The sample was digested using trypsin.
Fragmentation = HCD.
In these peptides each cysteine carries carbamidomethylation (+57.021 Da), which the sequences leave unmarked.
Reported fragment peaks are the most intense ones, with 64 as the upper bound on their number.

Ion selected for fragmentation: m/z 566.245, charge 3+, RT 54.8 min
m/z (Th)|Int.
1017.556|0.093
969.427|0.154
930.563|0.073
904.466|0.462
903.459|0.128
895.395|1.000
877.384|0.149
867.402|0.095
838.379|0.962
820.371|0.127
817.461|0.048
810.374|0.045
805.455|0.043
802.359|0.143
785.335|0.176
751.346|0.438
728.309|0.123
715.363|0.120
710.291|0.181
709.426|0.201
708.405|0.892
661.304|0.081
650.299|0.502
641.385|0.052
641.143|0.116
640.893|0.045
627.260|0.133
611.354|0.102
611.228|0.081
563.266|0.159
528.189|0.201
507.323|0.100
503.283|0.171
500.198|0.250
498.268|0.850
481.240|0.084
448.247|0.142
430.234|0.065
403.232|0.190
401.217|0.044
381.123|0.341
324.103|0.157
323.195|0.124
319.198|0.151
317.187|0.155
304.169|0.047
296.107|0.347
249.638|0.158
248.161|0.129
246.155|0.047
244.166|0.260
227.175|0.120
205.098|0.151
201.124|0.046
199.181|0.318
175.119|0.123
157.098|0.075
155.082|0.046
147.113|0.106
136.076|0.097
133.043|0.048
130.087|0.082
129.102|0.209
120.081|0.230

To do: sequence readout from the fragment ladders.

Since the precursor at m/z 566.245 has charge 3+, its neutral mass is 1695.713 Da.

y series, C-terminal residue first, counted from water plus a proton (19.018):
y1 147.113: +128.095 = K
y2 248.161: +101.048 = T
y3 319.198: +71.037 = A
y5 563.266: +244.068 = a gap, perhaps D + E
y6 650.299: +87.033 = S
y7 751.346: +101.047 = T
y8 838.379: +87.033 = S
y9 969.427: +131.048 = M
Subtracting the last y ion from MH+: 727.29 = an unresolved gap

b series read N-terminus first; origin at a proton (1.007):
b2 324.103: +323.096 = a gap, perhaps C(+57.02) + Y
b3 381.123: +57.020 = G
b4 528.189: +147.066 = F
b5 627.260: +99.071 = V
b6 728.309: +101.049 = T

Partial sequence: [gap 323.096]GFVTMSTS[gap 244.068]ATK.

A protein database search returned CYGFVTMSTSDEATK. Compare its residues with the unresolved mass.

Gap 323.096 -> C(cam)Y (323.094)
Gap 244.068 -> DE (244.070)
Calculated mass 1695.712 Da; observed 1695.713 Da.

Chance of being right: 99%
Fragment annotation: 120.081 (immonium F), 129.102 (y1-18), 130.087 (y1-17), 133.043 (a1), 136.076 (immonium Y), 147.113 (y1), 248.161 (y2), 296.107 (a2), 304.169 (int. GFV), 319.198 (y3), 324.103 (b2), 381.123 (b3), 430.234 (y4-18), 500.198 (a4), 528.189 (b4), 563.266 (y5), 627.260 (b5), 650.299 (y6), 710.291 (b6-18), 728.309 (b6), 751.346 (y7), 820.371 (y8-18), 838.379 (y8), 969.427 (y9)